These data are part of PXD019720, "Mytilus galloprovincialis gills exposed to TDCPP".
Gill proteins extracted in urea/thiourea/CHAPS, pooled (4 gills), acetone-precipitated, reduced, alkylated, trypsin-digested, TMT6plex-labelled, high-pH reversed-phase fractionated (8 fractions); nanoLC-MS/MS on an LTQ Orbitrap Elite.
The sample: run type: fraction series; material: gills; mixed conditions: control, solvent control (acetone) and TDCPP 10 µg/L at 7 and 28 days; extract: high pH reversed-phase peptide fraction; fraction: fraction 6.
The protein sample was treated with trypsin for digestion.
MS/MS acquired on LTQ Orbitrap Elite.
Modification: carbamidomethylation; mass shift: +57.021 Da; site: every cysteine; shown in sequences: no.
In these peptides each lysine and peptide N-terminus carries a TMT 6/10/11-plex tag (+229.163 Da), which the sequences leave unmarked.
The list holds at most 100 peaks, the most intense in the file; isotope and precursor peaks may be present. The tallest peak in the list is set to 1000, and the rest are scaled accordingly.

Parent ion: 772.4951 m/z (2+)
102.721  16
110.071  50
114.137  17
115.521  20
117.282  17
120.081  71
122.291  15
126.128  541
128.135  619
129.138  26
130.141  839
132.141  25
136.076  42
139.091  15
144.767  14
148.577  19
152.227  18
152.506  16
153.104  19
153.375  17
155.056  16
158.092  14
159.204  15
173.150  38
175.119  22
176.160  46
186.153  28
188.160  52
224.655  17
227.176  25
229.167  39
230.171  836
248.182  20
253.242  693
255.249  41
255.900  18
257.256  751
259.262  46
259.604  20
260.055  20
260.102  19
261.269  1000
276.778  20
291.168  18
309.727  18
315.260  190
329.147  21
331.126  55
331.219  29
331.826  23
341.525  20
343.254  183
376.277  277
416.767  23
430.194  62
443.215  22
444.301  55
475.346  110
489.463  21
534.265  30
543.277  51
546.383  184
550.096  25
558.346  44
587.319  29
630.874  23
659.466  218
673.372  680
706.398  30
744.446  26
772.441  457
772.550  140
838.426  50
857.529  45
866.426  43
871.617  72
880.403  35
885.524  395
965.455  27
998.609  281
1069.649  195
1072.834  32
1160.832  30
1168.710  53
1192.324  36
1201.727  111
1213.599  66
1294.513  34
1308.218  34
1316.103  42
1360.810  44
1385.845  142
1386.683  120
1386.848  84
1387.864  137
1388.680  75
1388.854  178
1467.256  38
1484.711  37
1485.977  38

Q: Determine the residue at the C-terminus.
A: Residue: lysine (K).

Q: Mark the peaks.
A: 130.14 tag reporter | 230.17 cleaved tag | 673.37 b4 | 128.14 tag reporter | 126.13 tag reporter | 885.52 b6 | 998.61 b7 | 376.28 y1 | 659.47 y4 | 1069.65 b8 | 315.26 a1 | 546.38 y3 | 343.25 b1 | 1201.73 y9 | 475.35 y2 | 871.62 y6 | 430.19 TNDV internal | 444.30 b2 | 331.13 TND internal | 1168.71 b9 | 857.53 a6 | 558.35 b3 | 129.14 tag reporter | 329.15 NDV internal

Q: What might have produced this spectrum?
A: ITNDVILAVK - very strong

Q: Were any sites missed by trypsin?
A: The peptide contains none.

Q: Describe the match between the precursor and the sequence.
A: The mass error is +0.4 ppm, as the calculated m/z is 772.4948.

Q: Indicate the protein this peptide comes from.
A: Syntaxin-binding protein 1 (MGAL_10B014175, A0A8B6GDM0), residues 11 to 20; number of other genes with the same peptide: 1.

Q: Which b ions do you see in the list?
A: b1, b2, b3, b4, b6, b7, b8 and b9.